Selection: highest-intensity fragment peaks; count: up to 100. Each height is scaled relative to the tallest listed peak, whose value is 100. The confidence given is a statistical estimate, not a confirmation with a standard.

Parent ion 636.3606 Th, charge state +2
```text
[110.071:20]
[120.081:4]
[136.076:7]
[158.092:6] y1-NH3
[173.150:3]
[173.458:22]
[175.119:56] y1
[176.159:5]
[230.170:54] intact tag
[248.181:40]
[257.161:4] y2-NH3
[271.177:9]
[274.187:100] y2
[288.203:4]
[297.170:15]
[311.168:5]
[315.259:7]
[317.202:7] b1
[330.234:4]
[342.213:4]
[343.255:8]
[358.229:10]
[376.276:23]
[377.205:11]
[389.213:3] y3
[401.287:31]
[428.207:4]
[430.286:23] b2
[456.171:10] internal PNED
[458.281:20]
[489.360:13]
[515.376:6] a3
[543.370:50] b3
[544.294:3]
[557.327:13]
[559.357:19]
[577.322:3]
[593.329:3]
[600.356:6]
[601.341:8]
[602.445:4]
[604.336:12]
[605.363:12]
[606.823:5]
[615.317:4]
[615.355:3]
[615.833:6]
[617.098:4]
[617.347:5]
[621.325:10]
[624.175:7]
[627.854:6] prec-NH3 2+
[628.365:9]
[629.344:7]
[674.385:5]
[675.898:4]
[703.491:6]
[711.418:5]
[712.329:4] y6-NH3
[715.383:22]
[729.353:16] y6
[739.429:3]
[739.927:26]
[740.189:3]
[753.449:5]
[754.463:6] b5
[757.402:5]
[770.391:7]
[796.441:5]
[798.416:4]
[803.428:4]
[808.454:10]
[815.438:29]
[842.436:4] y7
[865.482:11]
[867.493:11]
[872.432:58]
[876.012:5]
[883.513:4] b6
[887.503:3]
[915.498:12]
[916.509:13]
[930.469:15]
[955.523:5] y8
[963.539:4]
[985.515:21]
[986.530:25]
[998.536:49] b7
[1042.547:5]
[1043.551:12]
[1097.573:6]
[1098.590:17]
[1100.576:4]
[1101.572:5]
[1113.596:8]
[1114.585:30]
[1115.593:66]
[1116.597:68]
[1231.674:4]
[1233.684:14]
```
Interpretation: (tmt)-SLIPNEDVR
Conf.: 99%
Runners-up: nothing close
Calculated mass: 1270.7084 Da; Matched intensity: 30%; Backbone bonds with an ion: 7 of 8; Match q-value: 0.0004; Species: Homo sapiens; Precursor neutral mass: 1270.707 Da; Residues the ladder does not order: P4-N5

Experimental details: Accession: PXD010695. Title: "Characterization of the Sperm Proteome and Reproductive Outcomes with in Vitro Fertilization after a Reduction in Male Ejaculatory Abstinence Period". This one is from Homo sapiens. Recorded for this sample: material: sperm from semen; clinical group: normal. Enzyme used for proteolysis: trypsin. The instrument was Orbitrap Fusion, and the fragmentation method was HCD.